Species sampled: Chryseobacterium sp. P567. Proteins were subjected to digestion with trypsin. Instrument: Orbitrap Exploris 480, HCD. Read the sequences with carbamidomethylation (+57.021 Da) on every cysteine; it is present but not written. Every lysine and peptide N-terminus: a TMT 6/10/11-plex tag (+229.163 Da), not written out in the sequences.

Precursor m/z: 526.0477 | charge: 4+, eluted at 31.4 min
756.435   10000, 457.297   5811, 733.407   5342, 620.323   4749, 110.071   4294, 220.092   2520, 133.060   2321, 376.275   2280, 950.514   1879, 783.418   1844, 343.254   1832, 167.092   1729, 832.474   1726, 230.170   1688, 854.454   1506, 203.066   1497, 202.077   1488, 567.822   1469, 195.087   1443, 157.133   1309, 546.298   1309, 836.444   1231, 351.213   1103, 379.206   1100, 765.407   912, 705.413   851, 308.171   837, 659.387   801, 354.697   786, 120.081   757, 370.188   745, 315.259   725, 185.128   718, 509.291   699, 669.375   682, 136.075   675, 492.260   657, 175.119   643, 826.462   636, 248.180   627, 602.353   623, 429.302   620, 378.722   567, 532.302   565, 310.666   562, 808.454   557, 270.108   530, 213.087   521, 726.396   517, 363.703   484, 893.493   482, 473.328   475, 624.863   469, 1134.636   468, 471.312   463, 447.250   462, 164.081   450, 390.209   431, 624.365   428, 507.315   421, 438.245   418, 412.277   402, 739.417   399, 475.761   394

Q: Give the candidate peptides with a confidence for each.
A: INPN(+0.98)GGAIAIGHPLGVSGAR (prob. 95%)

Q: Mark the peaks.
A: 110.071 [Imm-H], 157.133 [int AI-CO], 167.092 [int GH-CO], 175.119 [y1], 185.128 [int AI], 195.087 [int GH], 213.087 [int PN(+0.98)], 230.170 [tag ion], 270.108 [int PN(+0.98)G], 308.171 [int IGH], 315.259 [a1], 343.254 [b1], 378.722 [y8++], 379.206 [int AIGH], 390.209 [y4], 429.302 [a2], 438.245 [y9-H2O++], 447.250 [y9++], 457.297 [b2], 475.761 [y10++], 532.302 [y11++], 546.298 [y6], 567.822 [y12++], 624.365 [y13++], 624.863 [y13++ 13C], 659.387 [y7], 669.375 [b4], 726.396 [b5], 756.435 [y8], 765.407 [b6-H2O], 783.418 [b6], 826.462 [a7], 836.444 [b7-H2O], 854.454 [b7], 893.493 [y9], 950.514 [y10], 1134.636 [y12]

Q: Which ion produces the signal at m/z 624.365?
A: At m/z 624.365: y13++, corresponding to the last 13 residues (IAIGHPLGVSGAR), charge 2+.